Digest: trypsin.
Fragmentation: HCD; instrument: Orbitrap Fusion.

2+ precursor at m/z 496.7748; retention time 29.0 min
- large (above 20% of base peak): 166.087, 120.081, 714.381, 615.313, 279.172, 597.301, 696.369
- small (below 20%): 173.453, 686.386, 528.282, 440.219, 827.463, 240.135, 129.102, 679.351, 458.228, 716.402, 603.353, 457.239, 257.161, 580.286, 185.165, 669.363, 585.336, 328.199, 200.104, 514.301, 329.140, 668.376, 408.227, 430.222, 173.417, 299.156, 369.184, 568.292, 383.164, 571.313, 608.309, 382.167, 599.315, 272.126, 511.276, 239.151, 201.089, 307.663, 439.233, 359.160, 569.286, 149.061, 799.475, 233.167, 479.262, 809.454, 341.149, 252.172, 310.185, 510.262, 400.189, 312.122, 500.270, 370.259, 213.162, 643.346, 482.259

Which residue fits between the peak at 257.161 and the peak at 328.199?
Gap 71.038: alanine (A), residue mass 71.037.

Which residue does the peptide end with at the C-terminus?
F, that is, phenylalanine.

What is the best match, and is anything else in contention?
KQAEASVLF
How sure: 99%
Also possible: n/a

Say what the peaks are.
120.081 is imm. F, 166.087 is y1, 185.165 is VL-CO internal, 200.104 is QA internal, 201.089 is AE internal, 213.162 is VL internal, 239.151 is b2-H2O, 240.135 is b2-NH3, 257.161 is b2, 272.126 is AEA internal, 279.172 is y2, 299.156 is b6-H2O 2+, 310.185 is b3-H2O, 328.199 is b3, 359.160 is AEAS internal, 439.233 is b4-H2O, 440.219 is b4-NH3, 457.239 is b4, 510.262 is b5-H2O, 528.282 is b5, 597.301 is b6-H2O, 615.313 is b6, 686.386 is a7, 696.369 is b7-H2O, 714.381 is b7, 799.475 is a8, 809.454 is b8-H2O, 827.463 is b8

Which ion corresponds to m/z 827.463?
The m/z 827.463 peak is b8, meaning the first 8 residues (KQAEASVL), charge 1+.

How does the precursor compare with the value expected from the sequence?
Theoretical m/z = 496.7742, thus error = +1.2 ppm.